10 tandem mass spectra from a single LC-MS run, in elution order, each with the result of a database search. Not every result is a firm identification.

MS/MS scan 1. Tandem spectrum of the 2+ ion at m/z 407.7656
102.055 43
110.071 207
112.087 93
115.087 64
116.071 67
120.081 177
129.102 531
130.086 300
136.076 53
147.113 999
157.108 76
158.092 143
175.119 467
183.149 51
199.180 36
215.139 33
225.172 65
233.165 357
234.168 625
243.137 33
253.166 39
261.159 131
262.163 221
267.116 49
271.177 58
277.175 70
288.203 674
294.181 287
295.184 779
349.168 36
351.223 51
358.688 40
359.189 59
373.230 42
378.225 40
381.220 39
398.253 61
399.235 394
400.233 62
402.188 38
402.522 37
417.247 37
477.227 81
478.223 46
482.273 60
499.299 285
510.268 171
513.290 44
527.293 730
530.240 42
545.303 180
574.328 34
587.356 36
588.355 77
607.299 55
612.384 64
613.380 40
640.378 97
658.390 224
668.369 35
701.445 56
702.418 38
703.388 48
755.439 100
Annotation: none made
Peptide: not identified
Measured neutral mass: 813.517 Da

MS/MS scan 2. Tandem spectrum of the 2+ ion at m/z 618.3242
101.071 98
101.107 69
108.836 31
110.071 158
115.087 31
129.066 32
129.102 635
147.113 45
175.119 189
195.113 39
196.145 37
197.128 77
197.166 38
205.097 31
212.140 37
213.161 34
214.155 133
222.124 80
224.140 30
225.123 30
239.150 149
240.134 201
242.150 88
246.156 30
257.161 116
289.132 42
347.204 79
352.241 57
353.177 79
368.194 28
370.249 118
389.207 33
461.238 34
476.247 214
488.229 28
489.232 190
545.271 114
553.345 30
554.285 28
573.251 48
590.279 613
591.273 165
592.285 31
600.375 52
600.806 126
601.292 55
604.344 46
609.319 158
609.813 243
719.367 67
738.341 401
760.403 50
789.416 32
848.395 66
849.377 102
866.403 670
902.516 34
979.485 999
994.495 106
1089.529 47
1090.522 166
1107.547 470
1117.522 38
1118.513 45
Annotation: none made
Peptide: no confident match
Measured neutral mass: 1234.634 Da

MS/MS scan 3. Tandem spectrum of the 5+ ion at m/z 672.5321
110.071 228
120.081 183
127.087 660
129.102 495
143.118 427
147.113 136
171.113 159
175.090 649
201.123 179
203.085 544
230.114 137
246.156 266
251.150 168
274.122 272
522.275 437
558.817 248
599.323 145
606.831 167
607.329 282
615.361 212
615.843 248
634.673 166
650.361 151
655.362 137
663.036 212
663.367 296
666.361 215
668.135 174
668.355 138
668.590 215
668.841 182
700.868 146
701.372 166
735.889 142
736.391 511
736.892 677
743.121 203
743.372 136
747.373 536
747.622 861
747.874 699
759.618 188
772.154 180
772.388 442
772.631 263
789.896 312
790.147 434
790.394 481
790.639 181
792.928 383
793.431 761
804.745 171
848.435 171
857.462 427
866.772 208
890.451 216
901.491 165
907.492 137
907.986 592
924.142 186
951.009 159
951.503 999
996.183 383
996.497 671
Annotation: none made
Peptide: unknown
Measured neutral mass: 3357.624 Da

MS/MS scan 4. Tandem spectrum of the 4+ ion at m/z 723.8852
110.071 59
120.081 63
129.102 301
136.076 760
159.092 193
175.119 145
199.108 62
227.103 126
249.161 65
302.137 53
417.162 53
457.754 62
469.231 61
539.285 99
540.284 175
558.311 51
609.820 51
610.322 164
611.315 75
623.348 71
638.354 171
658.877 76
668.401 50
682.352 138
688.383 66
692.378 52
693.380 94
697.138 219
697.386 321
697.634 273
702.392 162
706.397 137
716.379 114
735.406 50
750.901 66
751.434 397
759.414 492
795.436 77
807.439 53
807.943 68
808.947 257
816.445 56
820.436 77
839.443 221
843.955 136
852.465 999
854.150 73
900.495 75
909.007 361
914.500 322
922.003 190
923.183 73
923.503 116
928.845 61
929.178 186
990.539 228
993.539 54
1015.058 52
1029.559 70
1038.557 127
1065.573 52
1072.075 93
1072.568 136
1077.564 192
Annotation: none made
Peptide: no confident match
Measured neutral mass: 2891.512 Da

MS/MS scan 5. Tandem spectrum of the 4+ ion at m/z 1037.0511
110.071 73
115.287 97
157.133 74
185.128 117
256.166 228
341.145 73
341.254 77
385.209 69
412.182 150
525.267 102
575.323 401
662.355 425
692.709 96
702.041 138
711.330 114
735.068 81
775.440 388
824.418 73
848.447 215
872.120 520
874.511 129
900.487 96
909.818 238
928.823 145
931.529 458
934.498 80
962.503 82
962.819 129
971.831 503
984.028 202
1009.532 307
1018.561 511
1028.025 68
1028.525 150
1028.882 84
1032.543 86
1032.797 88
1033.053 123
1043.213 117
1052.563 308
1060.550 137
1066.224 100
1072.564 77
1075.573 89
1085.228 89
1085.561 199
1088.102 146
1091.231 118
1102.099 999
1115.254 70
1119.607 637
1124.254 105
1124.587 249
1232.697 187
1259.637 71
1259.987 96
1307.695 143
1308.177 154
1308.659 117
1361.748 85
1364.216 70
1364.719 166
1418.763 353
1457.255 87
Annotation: none made
Peptide: unknown
Measured neutral mass: 4144.175 Da

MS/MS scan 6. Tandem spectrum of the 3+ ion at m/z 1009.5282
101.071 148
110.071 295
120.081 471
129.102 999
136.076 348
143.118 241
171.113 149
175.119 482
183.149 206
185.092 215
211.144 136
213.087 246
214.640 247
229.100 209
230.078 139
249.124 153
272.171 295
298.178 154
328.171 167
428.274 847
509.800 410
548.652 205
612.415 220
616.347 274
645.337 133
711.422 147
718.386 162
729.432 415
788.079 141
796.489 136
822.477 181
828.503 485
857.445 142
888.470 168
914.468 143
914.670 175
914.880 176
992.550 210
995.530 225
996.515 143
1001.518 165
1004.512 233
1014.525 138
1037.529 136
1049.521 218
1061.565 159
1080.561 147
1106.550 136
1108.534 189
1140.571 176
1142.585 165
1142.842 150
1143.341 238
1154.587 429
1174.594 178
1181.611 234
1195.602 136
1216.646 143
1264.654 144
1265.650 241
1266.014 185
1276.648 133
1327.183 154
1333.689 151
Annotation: none made
Peptide: none found
Measured neutral mass: 3025.563 Da

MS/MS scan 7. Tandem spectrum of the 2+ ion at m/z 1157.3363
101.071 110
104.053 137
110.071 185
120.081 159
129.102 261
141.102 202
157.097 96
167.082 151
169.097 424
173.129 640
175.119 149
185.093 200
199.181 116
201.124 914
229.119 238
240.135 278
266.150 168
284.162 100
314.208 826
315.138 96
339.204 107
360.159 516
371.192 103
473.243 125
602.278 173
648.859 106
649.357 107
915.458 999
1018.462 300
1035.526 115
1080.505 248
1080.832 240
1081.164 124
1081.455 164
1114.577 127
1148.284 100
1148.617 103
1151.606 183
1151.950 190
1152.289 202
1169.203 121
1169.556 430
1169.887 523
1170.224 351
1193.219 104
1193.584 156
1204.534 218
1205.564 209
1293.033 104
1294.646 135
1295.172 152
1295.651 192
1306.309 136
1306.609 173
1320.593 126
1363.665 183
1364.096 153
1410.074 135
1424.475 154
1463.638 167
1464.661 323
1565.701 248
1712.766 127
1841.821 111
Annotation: none made
Peptide: no confident match
Measured neutral mass: 2312.658 Da

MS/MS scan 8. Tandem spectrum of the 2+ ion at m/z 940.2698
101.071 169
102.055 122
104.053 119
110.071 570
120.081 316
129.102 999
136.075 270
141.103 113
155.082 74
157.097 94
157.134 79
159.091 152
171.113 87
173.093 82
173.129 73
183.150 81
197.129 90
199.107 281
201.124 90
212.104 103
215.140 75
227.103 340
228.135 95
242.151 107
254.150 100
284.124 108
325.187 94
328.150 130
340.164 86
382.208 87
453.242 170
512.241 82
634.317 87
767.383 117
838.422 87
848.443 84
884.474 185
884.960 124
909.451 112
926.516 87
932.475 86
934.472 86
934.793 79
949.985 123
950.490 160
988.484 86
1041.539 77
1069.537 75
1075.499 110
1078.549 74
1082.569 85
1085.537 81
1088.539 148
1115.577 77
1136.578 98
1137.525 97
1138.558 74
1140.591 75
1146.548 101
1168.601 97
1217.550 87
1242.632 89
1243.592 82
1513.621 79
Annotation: none made
Peptide: unassigned
Measured neutral mass: 1878.525 Da

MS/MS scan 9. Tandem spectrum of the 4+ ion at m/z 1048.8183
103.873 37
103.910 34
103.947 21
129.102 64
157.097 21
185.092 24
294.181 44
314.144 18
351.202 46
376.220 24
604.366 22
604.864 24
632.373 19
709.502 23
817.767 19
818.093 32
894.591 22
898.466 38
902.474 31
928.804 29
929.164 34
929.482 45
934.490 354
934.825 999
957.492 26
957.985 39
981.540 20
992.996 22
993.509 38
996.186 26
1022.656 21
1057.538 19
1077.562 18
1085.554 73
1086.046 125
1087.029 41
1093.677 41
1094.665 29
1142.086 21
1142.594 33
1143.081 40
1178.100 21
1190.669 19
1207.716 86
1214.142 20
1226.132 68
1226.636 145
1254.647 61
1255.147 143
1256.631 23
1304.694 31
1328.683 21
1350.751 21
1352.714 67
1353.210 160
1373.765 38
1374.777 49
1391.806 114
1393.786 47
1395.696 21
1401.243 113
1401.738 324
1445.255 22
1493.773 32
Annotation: none made
Peptide: not identified
Measured neutral mass: 4191.244 Da

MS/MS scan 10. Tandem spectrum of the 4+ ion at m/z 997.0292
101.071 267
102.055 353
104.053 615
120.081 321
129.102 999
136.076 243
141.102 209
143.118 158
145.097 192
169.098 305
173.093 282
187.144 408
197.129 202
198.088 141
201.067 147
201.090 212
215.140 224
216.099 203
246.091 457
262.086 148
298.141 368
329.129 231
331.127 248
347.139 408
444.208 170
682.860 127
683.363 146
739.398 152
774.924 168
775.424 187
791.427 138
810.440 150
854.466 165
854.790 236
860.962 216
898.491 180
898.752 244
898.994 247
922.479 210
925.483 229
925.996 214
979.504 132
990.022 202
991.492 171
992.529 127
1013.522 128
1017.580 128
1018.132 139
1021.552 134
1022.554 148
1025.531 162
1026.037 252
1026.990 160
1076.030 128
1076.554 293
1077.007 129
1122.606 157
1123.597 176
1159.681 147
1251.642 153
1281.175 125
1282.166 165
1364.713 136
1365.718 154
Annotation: none made
Peptide: not identified
Measured neutral mass: 3984.088 Da

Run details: Organism of origin: Akkermansia muciniphila ATCC BAA-835. Peptides were produced with trypsin as the protease. Spectra were acquired by HCD fragmentation; the instrument was Orbitrap Exploris 480.